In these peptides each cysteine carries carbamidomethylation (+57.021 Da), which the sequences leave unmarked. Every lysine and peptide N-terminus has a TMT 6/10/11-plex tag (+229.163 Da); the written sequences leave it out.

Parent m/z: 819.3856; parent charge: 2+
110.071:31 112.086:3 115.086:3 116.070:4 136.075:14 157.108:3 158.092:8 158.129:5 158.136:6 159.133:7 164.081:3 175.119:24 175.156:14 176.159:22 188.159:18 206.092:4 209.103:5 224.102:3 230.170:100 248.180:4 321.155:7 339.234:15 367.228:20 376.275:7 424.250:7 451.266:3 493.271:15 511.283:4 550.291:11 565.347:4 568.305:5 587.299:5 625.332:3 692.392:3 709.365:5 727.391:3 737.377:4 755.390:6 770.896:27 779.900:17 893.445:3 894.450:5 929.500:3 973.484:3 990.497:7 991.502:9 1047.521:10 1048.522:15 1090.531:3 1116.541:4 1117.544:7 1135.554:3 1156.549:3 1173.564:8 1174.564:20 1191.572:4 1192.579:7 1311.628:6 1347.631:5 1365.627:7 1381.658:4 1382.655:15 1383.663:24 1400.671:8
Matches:
  HGS[Phospho]GPPSSGGGLYR, very strong, 99%
Modifications: phosphorylation on S3 | Explained intensity: 47% | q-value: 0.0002 | Residues the ladder does not order: P6-S7, S8-G11, L12-Y13
Fragment ions:
y1 +R 175.119
y3 +LY 451.266
y7 709.365
y9 +PS 893.445
y10 +P 990.497
y11 +G 1047.521
b1 +H 367.228
b2 +G 424.250
y1-H2O 157.108
y1-NH3 158.092
y2-NH3 321.155
y12-H3PO4 1116.541
y13-H3PO4 1173.564
b3-H3PO4 493.271
b4-H3PO4 550.291
a1 339.234
H immonium 110.071
R-NH3 immonium 112.086
Y immonium 136.075
cleaved tag 230.170

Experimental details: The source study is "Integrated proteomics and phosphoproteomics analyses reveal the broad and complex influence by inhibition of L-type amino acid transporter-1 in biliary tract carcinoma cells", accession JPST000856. The sample material stems from Homo sapiens. The sample: strain: KKU-100; material: biliary tract cancer cells; extract: IMAC phosphopeptide enrichment. Protease: trypsin. Instrument for these spectra: Q Exactive.